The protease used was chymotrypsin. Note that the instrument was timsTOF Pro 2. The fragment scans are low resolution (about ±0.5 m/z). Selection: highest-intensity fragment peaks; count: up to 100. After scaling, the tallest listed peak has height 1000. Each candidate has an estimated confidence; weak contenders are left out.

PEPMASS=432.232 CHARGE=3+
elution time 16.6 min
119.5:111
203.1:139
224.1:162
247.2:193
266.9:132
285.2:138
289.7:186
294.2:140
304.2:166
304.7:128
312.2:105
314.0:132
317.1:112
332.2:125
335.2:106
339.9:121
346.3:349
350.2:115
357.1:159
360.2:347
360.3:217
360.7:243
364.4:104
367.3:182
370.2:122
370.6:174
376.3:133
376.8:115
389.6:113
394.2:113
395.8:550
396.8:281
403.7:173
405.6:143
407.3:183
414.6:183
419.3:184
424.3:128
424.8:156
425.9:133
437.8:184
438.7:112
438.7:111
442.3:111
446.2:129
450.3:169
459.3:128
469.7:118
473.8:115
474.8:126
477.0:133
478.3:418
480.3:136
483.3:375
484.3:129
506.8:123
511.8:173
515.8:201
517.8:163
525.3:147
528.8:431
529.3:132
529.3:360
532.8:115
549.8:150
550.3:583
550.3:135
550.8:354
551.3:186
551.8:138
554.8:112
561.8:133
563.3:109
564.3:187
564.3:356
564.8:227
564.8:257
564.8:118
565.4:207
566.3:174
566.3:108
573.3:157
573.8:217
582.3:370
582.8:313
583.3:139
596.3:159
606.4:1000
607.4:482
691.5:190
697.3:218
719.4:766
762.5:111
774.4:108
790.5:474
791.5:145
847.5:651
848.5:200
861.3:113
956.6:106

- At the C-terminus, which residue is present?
  Leucine or isoleucine, L/I.

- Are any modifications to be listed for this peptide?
  Nope.

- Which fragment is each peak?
  247.2 [y2], 294.2 [b2], 407.3 [b3], 478.3 [b4], 606.4 [b5], 719.4 [b6], 360.2 [b6^2], 790.5 [b7], 395.8 [b7^2], 847.5 [b8], 424.3 [b8^2], 582.3 [b11^2], 607.4 [b5 13C], 791.5 [b7 13C], 848.5 [b8 13C]

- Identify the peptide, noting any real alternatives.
  RHIAQLAGNSDL (99%)

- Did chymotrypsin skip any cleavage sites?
  Number missed: 1, directly after L6.

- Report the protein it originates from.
  Gamma-enolase (ENO2, P09104), residues 132 to 143.

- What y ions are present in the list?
  y2.